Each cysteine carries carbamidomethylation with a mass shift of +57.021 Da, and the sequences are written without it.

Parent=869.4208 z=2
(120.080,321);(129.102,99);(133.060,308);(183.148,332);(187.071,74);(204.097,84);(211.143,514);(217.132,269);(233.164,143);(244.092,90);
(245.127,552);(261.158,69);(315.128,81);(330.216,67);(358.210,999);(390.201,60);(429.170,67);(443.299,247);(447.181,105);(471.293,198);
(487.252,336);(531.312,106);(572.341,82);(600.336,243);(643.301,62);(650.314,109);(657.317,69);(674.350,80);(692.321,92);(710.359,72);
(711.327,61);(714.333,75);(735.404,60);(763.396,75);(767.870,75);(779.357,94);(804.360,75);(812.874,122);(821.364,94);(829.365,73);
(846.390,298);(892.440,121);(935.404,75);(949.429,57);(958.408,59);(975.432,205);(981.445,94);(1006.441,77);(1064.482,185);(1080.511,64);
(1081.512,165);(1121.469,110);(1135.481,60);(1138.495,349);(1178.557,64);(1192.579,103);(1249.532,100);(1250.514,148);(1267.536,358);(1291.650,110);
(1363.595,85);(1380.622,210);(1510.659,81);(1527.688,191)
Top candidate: LPFIEYEGDKVQDAN
How sure: 0.99
Molecular formula: C78H116N18O27 | Calculated mass: 1736.8257 Da | Cleavages seen: 13 of 14 | Cleavage: one end was not made by the enzyme | Residues whose order the peaks leave open: G8-D9
Marked peaks: immonium F (120.080), y1+ (133.060), a2+ (183.148), y2-NH3+ (187.071), y2+ (204.097), b2+ (211.143), int(PF-CO) (217.132), int(FI-CO) (233.164), int(QD) (244.092), int(PF) (245.127), int(FI) (261.158), int(QDA) (315.128), a3+ (330.216), b3+ (358.210), int(FIE) (390.201), y4-H2O+ (429.170), a4+ (443.299), y4+ (447.181), b4+ (471.293), int(PFIE) (487.252), a5+ (572.341), b5+ (600.336), int(PFIEY) (650.314), y6-NH3+ (657.317), b12++ (710.359), a6+ (735.404), b6+ (763.396), b13++ (767.870), int(PFIEYE) (779.357), y14-NH3++ (804.360), y14++ (812.874), y8-NH3+ (829.365), y8+ (846.390), b7+ (892.440), y9-NH3+ (958.408), y9+ (975.432), b9+ (1064.482), y10-NH3+ (1121.469), y10+ (1138.495), b10+ (1192.579), y11-H2O+ (1249.532), y11-NH3+ (1250.514), y11+ (1267.536), b11+ (1291.650), y12-NH3+ (1363.595), y12+ (1380.622), y13-NH3+ (1510.659), y13+ (1527.688)

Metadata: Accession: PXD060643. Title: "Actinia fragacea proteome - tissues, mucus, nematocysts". Species sampled: Actinia fragacea. Sample conditions: extract: SDT buffer protein extract, trypsin digest. Digestion of the proteins employed trypsin. MS used: Q Exactive HF.